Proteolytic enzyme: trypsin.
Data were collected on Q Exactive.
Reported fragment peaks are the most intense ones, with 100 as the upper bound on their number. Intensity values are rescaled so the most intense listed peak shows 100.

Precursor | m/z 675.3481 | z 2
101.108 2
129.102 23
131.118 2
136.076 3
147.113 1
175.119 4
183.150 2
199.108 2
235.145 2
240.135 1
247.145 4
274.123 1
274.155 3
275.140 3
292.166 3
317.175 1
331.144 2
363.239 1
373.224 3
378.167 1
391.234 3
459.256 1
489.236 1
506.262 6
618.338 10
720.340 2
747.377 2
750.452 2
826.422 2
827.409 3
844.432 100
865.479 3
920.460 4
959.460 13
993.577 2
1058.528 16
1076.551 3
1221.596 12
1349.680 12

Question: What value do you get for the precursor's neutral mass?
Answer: Take the m/z, subtract 1.00728, multiply what remains by 2, and you get 1348.682 Da.

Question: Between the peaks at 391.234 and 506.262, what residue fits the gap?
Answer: Gap: 115.028 | Match: aspartate (D) | Residue mass: 115.027

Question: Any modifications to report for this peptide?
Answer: None.

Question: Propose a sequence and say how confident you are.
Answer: KYVDPEGSLWR
Estimated confidence: 0.99

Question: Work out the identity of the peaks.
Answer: 101.108: a1 | 136.076: immonium Y | 175.119: y1 | 274.155: b2-H2O | 275.140: b2-NH3 | 292.166: b2 | 363.239: a3 | 373.224: b3-H2O | 378.167: int(YVD) | 391.234: b3 | 489.236: b4-NH3 | 506.262: b4 | 618.338: y5 | 747.377: y6 | 826.422: y7-H2O | 827.409: y7-NH3 | 844.432: y7 | 959.460: y8 | 1058.528: y9 | 1221.596: y10 | 1349.680: p

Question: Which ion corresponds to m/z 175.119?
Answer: Ion y1 is the peak at m/z 175.119: the last residue (R), charge 1+.

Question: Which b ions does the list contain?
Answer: b2, b3 and b4.

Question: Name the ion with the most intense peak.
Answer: The ion observed at m/z 844.432 is y7. It represents the last 7 residues (PEGSLWR), charge 1+.